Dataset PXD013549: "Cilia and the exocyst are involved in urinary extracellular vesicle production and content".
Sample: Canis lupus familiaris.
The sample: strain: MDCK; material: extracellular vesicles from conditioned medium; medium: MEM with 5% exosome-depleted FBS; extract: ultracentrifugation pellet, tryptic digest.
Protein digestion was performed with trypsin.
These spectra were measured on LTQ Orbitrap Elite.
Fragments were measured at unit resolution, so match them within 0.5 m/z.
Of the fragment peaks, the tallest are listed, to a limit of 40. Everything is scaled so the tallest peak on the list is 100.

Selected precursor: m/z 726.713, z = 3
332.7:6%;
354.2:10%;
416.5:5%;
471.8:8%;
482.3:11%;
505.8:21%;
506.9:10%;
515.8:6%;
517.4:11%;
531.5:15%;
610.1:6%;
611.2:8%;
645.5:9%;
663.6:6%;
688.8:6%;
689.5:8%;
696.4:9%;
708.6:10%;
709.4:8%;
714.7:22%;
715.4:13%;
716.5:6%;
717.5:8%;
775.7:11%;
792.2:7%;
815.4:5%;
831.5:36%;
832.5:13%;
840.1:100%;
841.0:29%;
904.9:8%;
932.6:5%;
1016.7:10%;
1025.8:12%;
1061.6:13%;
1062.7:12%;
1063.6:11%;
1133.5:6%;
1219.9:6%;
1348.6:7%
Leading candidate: [Carbamidomethyl]-GGTVKPASGFSATEDAQTLRK
Assignment confidence: 0.60
Alternatives: GGTVK[Carbamidomethyl]PASGFSATEDAQTLRK (0.15); another sequence or form (0.25)
Measured neutral mass: 2177.117 Da
Assignments (first sequence): 517.4 (y4), 645.5 (y5), 831.5 (y7), 1061.6 (y9), 531.5 (y9^2), 1219.9 (y11), 840.1 (y16^2), 688.8 (y20^3), 610.1 (b13^2), 1016.7 (b20^2), 354.2 (b4-18), 482.3 (b5-18), 832.5 (y7+i)